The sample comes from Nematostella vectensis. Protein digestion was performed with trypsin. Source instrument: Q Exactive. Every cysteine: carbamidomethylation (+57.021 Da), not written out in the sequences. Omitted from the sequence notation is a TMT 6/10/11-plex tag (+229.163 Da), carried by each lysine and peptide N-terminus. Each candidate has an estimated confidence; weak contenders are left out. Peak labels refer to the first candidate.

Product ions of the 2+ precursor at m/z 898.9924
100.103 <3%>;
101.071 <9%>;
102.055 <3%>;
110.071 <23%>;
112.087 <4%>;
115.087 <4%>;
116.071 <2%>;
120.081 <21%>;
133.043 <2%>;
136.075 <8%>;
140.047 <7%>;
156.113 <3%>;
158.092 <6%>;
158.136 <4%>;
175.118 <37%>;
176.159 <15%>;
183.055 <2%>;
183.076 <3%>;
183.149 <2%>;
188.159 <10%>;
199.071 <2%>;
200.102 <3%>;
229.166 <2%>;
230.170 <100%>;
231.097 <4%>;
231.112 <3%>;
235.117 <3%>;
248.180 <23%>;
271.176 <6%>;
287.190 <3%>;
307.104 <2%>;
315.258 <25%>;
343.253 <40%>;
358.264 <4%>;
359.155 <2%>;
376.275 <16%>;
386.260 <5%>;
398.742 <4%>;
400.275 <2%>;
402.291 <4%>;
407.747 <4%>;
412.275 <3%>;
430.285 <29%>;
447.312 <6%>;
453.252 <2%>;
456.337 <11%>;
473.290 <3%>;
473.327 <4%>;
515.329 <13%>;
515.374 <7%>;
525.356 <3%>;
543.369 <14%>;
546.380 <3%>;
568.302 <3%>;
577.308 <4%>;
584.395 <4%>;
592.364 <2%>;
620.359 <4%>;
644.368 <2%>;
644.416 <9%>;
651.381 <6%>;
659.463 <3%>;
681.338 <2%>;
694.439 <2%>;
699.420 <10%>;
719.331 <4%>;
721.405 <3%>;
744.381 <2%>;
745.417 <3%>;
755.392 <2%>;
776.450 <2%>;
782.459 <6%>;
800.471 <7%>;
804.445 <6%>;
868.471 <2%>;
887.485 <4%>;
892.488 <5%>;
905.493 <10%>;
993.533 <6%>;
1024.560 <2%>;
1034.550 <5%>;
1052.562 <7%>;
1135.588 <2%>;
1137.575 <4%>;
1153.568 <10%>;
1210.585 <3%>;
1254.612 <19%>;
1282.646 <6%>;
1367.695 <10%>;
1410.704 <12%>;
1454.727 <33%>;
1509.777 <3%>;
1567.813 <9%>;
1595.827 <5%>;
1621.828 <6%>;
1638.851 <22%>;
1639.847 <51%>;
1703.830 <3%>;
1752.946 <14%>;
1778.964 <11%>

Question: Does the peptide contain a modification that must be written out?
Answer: Modifications to report: none.

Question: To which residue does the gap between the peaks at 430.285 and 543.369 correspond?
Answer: Measured gap 113.084 versus residue mass 113.084: a match to leucine or isoleucine (L/I).

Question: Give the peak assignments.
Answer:
mz,ion
175.118,y_1
515.329,y_4
644.368,y_5
745.417,y_6
892.488,y_7
993.533,y_8
1153.568,y_9
1254.612,y_10
1367.695,y_11
1454.727,y_12
343.253,b_1
430.285,b_2
543.369,b_3
644.416,b_4
804.445,b_5
905.493,b_6
1052.562,b_7
1282.646,b_9
1410.704,b_10
1509.777,b_11
158.092,y_1-NH3
271.176,y_2-NH3
412.275,b_2-H2O
525.356,b_3-H2O
887.485,b_6-H2O
1034.550,b_7-H2O
315.258,a_1
402.291,a_2
515.374,a_3
776.450,a_5
1024.560,a_7
231.097,TE internal
359.155,TEQ internal
101.071,immonium Q
102.055,immonium E
112.087,immonium R-NH3
120.081,immonium F
133.043,immonium C(cam)
230.170,intact tag

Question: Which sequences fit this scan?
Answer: LSITCTFTEQVLR, probability 0.99

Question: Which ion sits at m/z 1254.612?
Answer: The ion y_10 accounts for m/z 1254.612: the last 10 residues (TCTFTEQVLR), charge 1+.

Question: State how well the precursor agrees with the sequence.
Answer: Theoretical m/z 898.9925; mass error -0.1 ppm.

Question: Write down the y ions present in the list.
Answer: y1, y4, y5, y6, y7, y8, y9, y10, y11 and y12.

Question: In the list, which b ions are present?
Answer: b1, b2, b3, b4, b5, b6, b7, b9, b10 and b11.